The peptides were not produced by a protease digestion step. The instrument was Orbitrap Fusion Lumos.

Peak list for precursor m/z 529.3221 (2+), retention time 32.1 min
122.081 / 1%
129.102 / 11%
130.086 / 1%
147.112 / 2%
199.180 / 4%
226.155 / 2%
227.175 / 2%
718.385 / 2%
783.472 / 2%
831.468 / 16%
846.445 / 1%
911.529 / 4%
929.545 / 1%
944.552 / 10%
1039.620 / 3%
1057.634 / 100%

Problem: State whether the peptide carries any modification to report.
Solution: No, nothing to report.

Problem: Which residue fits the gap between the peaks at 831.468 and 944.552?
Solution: Measured gap 113.084 versus residue mass 113.084: a match to leucine or isoleucine (L/I).

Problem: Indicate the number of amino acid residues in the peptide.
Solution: It contains 9 residues.

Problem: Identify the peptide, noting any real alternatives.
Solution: ILLERASQK
Posterior probability: 0.99

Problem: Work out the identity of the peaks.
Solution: 147.112 y1 | 718.385 y6 | 831.468 y7 | 944.552 y8 | 227.175 b2 | 783.472 b7 | 911.529 b8 | 129.102 y1-H2O | 130.086 y1-NH3 | 199.180 a2 | 1057.634 parent